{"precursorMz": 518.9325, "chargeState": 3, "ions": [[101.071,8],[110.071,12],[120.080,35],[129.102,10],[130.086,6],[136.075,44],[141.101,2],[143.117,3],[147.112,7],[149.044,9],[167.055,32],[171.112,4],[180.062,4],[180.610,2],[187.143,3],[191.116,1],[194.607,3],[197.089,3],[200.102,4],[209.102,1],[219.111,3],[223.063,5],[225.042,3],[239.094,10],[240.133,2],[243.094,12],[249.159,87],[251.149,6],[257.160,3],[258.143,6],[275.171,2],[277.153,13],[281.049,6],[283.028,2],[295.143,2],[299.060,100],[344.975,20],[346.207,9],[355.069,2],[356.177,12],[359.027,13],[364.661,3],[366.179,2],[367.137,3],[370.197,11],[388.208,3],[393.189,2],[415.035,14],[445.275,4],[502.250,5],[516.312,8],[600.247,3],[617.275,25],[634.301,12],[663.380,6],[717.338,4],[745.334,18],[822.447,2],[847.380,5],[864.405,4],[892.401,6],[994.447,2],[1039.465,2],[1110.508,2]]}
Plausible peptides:
- HLHNDQFFAVAQK - 0.99
Mods: none
Elemental formula: C71H103N21O19
Theoretical neutral mass: 1553.7739 Da
Mass error: +1.1 ppm
Intensity explained: 33%
Bond coverage: 11 of 12
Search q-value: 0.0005
Protein match: U three protein 7 (DASC09_017750, A0AAV5QHP0)
Protein positions: 141-153
Measured neutral mass: 1553.776 Da
Order not fixed by the main ion series: H1-L2
Fragment annotation:
immonium Q: 101.071
immonium H: 110.071
immonium F: 120.080
y1-H2O: 129.102
y1-NH3: 130.086
y1: 147.112
b3^2: 194.607
b2: 251.149
y2-H2O: 257.160
y2-NH3: 258.143
y2: 275.171
y3: 346.207
b6-NH3^2: 364.661
int. FFA: 366.179
int. HND: 367.137
b3-H2O: 370.197
b3: 388.208
y4: 445.275
b4: 502.250
y5: 516.312
b5-NH3: 600.247
b5: 617.275
y6: 663.380
a6: 717.338
b6: 745.334
a7: 864.405
b7: 892.401
b8: 1039.465
b9: 1110.508

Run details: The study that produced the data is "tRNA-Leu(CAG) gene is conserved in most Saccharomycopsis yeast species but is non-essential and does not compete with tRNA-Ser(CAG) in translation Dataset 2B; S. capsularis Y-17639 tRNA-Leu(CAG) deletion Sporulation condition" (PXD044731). Sample from Saccharomycopsis capsularis. Cells scraped from YM agar after 24 days; Preomics iST lysis, LysC/trypsin digestion, optional iST fractionation; C18 nanoLC (60 or 180 min gradient) on Q Exactive, data-dependent top-12 HCD. Conditions of this sample: strain: NRRL Y-17639; genotype: tRNA-Leu(CAG) deletion; material: cells; treatment: sporulation condition; medium: YM agar; time: 24 days at 25 °C. The peptides result from digestion with trypsin. Data were collected on Q Exactive. Processing: isotope clusters collapsed and converted to charge 1; other peaks left as measured.